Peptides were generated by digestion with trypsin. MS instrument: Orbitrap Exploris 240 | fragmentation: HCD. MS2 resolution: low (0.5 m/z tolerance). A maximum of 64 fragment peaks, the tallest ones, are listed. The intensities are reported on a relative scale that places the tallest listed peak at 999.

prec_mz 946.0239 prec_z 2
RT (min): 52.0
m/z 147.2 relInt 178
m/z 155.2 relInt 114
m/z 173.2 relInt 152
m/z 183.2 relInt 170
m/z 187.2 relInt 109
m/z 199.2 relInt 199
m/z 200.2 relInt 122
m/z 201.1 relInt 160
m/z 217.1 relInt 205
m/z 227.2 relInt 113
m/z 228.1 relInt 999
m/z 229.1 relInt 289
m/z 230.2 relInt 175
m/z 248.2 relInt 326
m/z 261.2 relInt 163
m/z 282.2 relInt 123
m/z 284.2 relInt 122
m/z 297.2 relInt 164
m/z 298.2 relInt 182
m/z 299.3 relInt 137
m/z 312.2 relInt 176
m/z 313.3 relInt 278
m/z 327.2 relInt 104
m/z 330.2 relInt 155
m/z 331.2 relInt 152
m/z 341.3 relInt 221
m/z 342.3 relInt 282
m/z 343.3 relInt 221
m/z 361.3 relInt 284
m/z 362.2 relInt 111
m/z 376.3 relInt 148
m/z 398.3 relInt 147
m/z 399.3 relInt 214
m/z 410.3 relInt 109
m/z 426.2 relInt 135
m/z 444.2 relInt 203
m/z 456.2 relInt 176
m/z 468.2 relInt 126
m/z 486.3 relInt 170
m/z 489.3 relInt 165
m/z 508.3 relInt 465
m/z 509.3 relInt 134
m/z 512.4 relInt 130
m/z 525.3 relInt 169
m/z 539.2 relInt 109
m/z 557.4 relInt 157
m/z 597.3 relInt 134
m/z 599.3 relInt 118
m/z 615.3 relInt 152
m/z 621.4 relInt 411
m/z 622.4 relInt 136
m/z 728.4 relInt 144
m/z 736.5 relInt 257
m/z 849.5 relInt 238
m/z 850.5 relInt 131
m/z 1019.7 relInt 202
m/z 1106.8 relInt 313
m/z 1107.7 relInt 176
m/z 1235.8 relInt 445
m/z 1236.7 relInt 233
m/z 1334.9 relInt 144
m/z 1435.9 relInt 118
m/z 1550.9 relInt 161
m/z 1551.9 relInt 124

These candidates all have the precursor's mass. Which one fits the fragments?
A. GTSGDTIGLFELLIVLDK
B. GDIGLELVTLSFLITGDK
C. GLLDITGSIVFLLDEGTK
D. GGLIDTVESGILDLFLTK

D.

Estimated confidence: 99%
Peaks accounted for: [(147.2, "y1"), (228.1, "b3"), (248.2, "y2"), (313.3, "a4"), (341.3, "b4"), (361.3, "y3"), (456.2, "b5"), (508.3, "y4"), (509.3, "y4 isotope"), (539.2, "b6-H2O"), (557.4, "b6"), (621.4, "y5"), (622.4, "y5 isotope"), (736.5, "y6"), (849.5, "y7"), (850.5, "y7 isotope"), (1019.7, "y9"), (1106.8, "y10"), (1107.7, "y10 isotope"), (1235.8, "y11"), (1236.7, "y11 isotope"), (1334.9, "y12"), (1435.9, "y13"), (1550.9, "y14"), (1551.9, "y14 isotope")]